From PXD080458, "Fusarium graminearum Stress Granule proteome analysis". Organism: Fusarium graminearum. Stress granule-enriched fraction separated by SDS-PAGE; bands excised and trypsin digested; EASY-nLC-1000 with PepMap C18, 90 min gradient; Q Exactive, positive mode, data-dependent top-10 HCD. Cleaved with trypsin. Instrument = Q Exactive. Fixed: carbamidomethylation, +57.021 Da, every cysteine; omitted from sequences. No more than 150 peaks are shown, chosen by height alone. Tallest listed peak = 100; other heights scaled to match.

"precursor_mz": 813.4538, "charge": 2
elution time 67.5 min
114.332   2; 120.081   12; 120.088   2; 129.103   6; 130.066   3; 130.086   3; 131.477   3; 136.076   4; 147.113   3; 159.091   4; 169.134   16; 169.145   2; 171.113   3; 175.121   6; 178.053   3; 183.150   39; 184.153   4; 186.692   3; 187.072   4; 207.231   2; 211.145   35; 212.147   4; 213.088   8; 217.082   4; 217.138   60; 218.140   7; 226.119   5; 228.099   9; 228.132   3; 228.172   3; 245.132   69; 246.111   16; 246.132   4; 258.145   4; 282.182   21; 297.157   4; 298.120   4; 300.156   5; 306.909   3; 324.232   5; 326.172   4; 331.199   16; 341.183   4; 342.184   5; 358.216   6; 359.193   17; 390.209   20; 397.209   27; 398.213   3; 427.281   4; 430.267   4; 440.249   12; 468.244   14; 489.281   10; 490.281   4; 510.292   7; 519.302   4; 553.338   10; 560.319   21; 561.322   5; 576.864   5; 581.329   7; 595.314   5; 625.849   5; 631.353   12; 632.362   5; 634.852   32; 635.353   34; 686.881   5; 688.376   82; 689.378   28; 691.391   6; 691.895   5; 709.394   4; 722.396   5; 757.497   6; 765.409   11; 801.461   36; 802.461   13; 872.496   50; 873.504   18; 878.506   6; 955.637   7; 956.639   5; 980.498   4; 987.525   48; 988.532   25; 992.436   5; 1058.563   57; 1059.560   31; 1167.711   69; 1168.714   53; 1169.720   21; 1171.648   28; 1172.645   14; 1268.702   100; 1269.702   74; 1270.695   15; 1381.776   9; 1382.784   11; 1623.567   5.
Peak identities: y1+ 175.121, y4+ 390.209, y5+ 489.281, y6+ 560.319, y7+ 631.353, y8+ 688.376, y9+ 801.461, y10+ 872.496, y11+ 987.525, y12+ 1058.563, y13+ 1171.648, y14+ 1268.702, y14++ 634.852, y15+ 1381.776, y15++ 691.391, b2+ 245.132, b3+ 358.216, y14-H2O++ 625.849, a2+ 217.138, int(LG) 171.113, int(LP-CO) 183.150, int(AD) 187.072, int(LP) 211.145, int(PLA) 282.182, int(LAD) 300.156, int(MLP) 342.184, int(PLAD) 397.209, int(PLADA) 468.244, int(PLADAL) 581.329, int(LP-CO) 13C 184.153, int(LP) 13C 212.147, a2+ 13C 218.140, int(PLAD) 13C 398.213, y5+ 13C 490.281, y6+ 13C 561.322, y7+ 13C 632.362, y14++ 13C 635.353, y8+ 13C 689.378, y15++ 13C 691.895, y9+ 13C 802.461, y10+ 13C 873.504, y11+ 13C 988.532, y12+ 13C 1059.560, y13+ 13C 1172.645, y14+ 13C 1269.702, y14+ 13C2 1270.695, y15+ 13C 1382.784
Proposed peptide: IMLPLADALGAAVGASR (0.99)
Mods: none
Share of listed intensity explained: 72%
Protein's organism: Gibberella zeae
Observed mass: 1624.893 Da
Stretches of unproven order: I1-M2, G14-S16